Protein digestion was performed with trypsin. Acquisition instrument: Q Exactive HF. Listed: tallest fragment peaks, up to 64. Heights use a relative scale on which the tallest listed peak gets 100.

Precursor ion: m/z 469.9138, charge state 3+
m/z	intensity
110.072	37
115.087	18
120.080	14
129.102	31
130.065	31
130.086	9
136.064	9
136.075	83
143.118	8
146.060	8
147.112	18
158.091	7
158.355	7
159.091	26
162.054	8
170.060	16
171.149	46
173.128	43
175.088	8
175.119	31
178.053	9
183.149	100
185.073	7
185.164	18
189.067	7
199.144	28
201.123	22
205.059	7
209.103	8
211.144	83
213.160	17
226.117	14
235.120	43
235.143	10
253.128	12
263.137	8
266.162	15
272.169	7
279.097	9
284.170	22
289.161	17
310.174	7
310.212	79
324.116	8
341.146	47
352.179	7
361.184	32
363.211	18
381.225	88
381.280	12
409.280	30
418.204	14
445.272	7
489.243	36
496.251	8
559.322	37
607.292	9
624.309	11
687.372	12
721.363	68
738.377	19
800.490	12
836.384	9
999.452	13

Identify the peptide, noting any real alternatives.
{"PIVVYDPQDPHK": "99%"}

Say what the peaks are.
110.072 -> Imm-H; 129.102 -> y1-H2O; 130.086 -> y1-NH3; 136.075 -> Imm-Y; 147.112 -> y1; 171.149 -> int(VV-CO); 183.149 -> a2; 185.164 -> int(IV-CO); 199.144 -> int(VV); 211.144 -> b2; 213.160 -> int(IV); 226.117 -> int(PQ); 235.120 -> int(PH); 235.143 -> int(VY-CO); 263.137 -> int(VY); 266.162 -> y2-H2O; 279.097 -> int(YD); 284.170 -> y2; 310.212 -> b3; 341.146 -> int(DPQ); 352.179 -> y6-H2O++; 361.184 -> y6++; 363.211 -> y3-H2O; 381.225 -> y3; 381.280 -> a4; 409.280 -> b4; 496.251 -> y4; 624.309 -> y5; 687.372 -> b6; 721.363 -> y6; 836.384 -> y7; 999.452 -> y8